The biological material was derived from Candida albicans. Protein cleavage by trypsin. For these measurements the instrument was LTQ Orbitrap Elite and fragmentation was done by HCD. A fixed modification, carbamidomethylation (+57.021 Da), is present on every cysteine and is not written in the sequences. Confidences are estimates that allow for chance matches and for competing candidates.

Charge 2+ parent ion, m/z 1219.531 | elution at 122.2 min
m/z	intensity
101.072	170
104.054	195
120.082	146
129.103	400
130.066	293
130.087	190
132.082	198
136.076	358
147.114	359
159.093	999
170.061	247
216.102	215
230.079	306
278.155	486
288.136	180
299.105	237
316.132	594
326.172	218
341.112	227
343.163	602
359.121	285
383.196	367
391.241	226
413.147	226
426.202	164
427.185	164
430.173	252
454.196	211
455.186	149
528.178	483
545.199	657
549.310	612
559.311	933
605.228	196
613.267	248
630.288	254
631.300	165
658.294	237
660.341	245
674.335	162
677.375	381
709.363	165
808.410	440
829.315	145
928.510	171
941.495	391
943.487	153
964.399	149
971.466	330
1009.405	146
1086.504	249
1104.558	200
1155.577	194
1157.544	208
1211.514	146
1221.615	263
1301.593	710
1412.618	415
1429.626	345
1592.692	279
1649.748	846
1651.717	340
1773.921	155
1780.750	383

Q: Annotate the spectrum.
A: {"147.11": "y1 +K", "278.16": "y2 +M", "391.24": "y3 +I", "549.31": "y5 +GT", "677.38": "y6 +Q", "808.41": "y7 +M", "971.47": "y8 +Y", "1086.50": "y9 +D", "1157.54": "y10 +A", "1301.59": "y12 +GS", "1429.63": "y13 +Q", "1592.69": "y14 +Y", "1649.75": "y15 +G", "1780.75": "y16 +M", "316.13": "b2 +WE", "430.17": "b3 +N", "545.20": "b4 +D", "658.29": "b5 +L", "1009.41": "b8 +MGY", "129.10": "y1-18", "130.09": "y1-17", "660.34": "y6-17", "1412.62": "y13-17", "413.15": "b3-17", "528.18": "b4-17", "829.32": "b7-17", "288.14": "a2", "630.29": "a5", "230.08": "int ND", "341.11": "int END-18", "343.16": "int NDL", "359.12": "int END", "101.07": "Q immonium", "104.05": "M immonium", "136.08": "Y immonium", "159.09": "W immonium"}

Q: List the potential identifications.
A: WENDLMGYQGSADYMQGTIMK
Confidence: firm

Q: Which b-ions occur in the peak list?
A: b2, b3, b4, b5 and b8.

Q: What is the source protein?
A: NADH dehydrogenase [ubiquinone] iron-sulfur protein 4, mitochondrial (CAALFM_C101010WA, A0A1D8PCD3), residues 86 to 106.

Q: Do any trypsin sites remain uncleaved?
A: No.

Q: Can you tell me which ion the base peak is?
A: You are looking at W immonium at m/z 159.093, which corresponds to the immonium ion of tryptophan.